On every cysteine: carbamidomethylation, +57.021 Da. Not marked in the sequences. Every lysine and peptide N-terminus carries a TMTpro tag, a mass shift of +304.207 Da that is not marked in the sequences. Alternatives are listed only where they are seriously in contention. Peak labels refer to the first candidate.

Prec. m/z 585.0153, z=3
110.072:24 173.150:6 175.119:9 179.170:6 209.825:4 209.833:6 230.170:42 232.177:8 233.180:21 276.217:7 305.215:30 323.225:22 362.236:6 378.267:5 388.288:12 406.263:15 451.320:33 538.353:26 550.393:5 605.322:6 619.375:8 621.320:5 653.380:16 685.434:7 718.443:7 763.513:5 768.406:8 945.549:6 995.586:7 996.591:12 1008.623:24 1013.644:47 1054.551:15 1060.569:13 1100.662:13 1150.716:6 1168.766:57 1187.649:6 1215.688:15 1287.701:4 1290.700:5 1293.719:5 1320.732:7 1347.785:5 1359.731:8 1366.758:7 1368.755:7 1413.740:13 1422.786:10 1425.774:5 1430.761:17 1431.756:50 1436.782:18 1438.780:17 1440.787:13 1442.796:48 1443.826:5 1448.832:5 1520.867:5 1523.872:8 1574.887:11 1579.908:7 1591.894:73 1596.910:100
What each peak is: 305.215 is whole tag | 378.267 is a1 | 406.263 is b1 | 451.320 is y1 | 538.353 is y2 | 653.380 is y3 | 768.406 is y4 | 1100.662 is b4 | 1215.688 is b5 | 1347.785 is y6
Best match: TFKDDSK (0.90)
Chemical formula: C60[13C]21H132N12[15N]6O23 | Error: +0.1 ppm | Protein match: Bcl-2-associated transcription factor 1 isoform X1 (BCLAF1, A0A9F2KTI3) | Position in protein: 734-740

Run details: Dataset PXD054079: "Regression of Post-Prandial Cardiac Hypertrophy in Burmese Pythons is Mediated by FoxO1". organism=Python bivittatus. Experimental condition: material: heart ventricle tissue; mixed: pooled feeding timepoints (TMT multiplex). Protease used: trypsin. Spectrometer: Q Exactive HF-X. Fragments with a clear isotope pattern were recalculated as singly charged ions.